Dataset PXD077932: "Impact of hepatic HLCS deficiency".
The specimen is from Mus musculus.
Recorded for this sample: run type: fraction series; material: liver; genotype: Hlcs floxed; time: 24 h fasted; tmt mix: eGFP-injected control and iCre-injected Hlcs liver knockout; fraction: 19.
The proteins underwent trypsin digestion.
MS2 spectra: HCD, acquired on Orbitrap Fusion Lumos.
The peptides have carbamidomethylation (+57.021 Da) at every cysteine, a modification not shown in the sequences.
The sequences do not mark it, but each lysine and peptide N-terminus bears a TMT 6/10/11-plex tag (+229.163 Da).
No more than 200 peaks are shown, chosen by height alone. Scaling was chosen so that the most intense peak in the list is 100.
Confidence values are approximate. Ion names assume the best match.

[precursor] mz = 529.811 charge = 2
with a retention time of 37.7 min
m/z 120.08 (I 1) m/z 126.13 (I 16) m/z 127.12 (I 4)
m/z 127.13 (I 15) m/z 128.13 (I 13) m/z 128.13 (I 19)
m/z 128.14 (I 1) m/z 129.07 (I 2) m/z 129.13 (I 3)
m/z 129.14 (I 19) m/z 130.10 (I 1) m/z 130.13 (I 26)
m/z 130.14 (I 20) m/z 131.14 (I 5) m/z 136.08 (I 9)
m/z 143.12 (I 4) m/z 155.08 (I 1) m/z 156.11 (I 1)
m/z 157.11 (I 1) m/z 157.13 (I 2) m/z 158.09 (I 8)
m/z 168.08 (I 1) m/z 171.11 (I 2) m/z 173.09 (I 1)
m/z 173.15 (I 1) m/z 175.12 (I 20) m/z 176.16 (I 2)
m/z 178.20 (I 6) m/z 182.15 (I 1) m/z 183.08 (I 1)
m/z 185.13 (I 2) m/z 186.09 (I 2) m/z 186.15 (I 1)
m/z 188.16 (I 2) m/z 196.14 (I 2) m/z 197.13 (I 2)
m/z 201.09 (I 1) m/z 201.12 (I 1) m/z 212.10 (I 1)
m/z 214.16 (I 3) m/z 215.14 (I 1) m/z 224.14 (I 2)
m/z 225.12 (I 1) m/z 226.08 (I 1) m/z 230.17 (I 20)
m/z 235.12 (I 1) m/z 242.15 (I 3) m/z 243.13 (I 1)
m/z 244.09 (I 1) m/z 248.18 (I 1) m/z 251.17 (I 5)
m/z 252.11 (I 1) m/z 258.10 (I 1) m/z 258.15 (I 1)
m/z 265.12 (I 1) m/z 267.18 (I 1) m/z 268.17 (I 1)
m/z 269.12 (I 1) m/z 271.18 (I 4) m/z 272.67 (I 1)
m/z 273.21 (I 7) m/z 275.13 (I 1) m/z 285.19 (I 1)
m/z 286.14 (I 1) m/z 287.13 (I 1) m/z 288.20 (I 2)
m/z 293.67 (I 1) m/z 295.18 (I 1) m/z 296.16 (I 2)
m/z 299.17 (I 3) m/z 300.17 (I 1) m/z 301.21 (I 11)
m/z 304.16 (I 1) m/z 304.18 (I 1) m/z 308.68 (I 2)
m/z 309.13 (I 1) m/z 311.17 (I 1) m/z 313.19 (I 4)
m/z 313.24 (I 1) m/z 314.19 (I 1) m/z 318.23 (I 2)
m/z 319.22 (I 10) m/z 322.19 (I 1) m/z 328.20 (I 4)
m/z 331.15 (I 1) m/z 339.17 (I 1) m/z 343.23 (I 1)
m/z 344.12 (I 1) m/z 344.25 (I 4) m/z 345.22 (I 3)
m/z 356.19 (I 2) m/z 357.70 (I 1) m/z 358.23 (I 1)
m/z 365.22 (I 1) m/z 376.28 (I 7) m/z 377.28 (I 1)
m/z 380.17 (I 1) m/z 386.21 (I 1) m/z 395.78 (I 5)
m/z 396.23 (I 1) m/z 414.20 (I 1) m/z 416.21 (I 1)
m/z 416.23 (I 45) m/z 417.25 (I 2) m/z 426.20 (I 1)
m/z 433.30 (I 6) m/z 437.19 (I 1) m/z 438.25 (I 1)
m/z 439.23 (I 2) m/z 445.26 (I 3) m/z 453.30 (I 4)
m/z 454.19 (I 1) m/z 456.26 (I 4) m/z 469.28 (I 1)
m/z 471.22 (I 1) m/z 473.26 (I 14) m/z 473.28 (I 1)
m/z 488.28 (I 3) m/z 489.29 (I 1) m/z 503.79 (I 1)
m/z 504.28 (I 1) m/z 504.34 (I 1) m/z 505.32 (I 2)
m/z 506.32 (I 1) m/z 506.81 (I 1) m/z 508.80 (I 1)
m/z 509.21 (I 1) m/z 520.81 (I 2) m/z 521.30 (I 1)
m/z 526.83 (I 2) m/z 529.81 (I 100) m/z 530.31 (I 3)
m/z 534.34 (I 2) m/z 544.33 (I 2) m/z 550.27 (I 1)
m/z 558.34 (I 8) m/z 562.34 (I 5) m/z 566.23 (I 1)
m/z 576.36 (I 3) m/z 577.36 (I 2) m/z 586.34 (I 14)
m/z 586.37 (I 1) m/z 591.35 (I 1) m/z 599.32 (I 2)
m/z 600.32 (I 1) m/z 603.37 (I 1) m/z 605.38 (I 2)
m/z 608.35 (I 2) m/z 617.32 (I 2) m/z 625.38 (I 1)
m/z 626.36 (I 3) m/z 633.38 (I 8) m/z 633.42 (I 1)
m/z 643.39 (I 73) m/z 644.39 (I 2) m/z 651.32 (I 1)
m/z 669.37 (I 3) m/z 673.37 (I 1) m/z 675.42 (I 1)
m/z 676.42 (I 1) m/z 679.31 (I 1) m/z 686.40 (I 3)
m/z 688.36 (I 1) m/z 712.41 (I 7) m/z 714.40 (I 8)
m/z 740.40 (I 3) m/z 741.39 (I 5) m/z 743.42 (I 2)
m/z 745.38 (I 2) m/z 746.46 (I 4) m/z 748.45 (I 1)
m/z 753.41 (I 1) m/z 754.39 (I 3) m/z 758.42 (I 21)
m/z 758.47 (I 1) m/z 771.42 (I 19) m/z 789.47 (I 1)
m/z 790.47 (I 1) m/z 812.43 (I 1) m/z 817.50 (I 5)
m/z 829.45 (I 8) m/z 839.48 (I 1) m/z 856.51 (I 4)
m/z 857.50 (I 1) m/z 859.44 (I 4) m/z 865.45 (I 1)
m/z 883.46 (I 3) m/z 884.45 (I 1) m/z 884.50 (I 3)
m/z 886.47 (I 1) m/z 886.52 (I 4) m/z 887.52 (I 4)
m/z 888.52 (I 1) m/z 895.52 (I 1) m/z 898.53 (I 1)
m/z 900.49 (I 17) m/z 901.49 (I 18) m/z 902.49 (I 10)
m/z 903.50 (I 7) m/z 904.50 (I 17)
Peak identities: 175.12 = y1; 288.20 = y2; 345.22 = y3; 473.28 = y4; 586.37 = y5; 643.39 = y6; 758.42 = y7; 301.21 = b1; 416.23 = b2; 473.26 = b3; 586.34 = b4; 714.40 = b5; 771.42 = b6; 884.50 = b7; 157.11 = y1-H2O; 158.09 = y1-NH3; 271.18 = y2-NH3; 328.20 = y3-NH3; 456.26 = y4-NH3; 626.36 = y6-NH3; 741.39 = y7-NH3; 753.41 = b6-H2O; 754.39 = b6-NH3; 273.21 = a1; 445.26 = a3; 558.34 = a4; 686.40 = a5; 743.42 = a6; 856.51 = a7; 520.81 = precursor-H2O++; 521.30 = precursor-NH3++; 529.81 = precursor++; 143.12 = GI-CO internal; 171.11 = GI internal; 186.09 = QG internal; 214.16 = IQ-CO internal; 242.15 = IQ internal; 286.14 = N[+0.9840]GI internal; 299.17 = GIQ internal; 356.19 = GIQG internal; 414.20 = N[+0.9840]GIQ internal; 230.17 = whole tag; 126.13 = tag reporter; 127.12 = tag reporter; 127.13 = tag reporter; 128.13 = tag reporter; 128.13 = tag reporter; 128.14 = tag reporter; 129.13 = tag reporter; 129.14 = tag reporter; 130.13 = tag reporter; 130.14 = tag reporter; 131.14 = tag reporter; 530.31 = precursor++ isotope; 644.39 = y6 isotope
Possible identities:
* AN[+0.9840]GIQGLR (confident)
Mods: deamidation on N2
Formula: C42[13C]4H80N13[15N]O14
Theoretical neutral mass: 1057.6083 Da
Explained intensity: 64%
Bond coverage: 7 of 7
Protein match: Insulin-degrading enzyme (Ide, Q9JHR7)
Position in protein: 840-847
Organism: Mus musculus
Observed mass: 1057.607 Da
Stretches of unproven order: none